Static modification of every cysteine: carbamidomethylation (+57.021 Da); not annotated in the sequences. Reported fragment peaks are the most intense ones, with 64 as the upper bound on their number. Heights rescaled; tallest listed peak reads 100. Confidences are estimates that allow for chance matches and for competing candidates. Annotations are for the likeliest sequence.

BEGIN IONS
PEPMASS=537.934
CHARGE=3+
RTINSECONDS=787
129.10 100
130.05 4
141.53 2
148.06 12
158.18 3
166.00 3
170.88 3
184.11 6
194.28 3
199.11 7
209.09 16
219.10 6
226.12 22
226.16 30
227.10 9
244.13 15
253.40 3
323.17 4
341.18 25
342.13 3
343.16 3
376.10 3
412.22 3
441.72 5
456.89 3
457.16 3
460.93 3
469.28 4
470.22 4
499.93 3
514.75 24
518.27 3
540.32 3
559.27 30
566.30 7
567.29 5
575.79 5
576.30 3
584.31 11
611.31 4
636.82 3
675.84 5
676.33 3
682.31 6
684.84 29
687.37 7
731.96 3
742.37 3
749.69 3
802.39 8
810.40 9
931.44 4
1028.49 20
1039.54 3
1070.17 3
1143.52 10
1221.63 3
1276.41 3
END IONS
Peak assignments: [(130.05, "y(1)-H2O"), (148.06, "y(1)"), (219.10, "y(2)"), (226.12, "b(2)-H2O"), (226.16, "int KP"), (227.10, "b(2)-NH3"), (244.13, "b(2)"), (323.17, "b(3)-H2O"), (341.18, "b(3)"), (342.13, "int DPE"), (412.22, "int PKDA"), (456.89, "y(12)+++"), (457.16, "int DPED"), (469.28, "b(4)"), (470.22, "int KDPE"), (514.75, "y(9)++"), (559.27, "y(5)"), (566.30, "b(5)-H2O"), (575.79, "b(10)++"), (584.31, "b(5)"), (675.84, "y(12)-H2O++"), (676.33, "y(12)-NH3++"), (682.31, "int PKDPED"), (684.84, "y(12)++"), (687.37, "y(6)"), (802.39, "y(7)"), (810.40, "b(7)"), (931.44, "y(8)"), (1028.49, "y(9)"), (1143.52, "y(10)")]
Shortlist:
1) DKPKDPEDKPKDAE (prob. 99%)
Modified residues: none; Molecular formula: C68H110N18O27; Monoisotopic mass: 1610.7788 Da; Matched intensity: 61%; Backbone bonds with an ion: 11 of 13; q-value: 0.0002

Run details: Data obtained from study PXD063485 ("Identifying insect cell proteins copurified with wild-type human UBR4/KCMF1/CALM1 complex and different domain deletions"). Sample organism: Trichoplusia ni. Recorded for this sample: strain: High Five cells; material: purified recombinant human UBR4/KCMF1/CALM1 complex with copurified insect proteins; extract: HisTrap affinity and size-exclusion purification. The digestion used Asp-N. The instrument in this experiment was Orbitrap Exploris 480; ions were fragmented by HCD.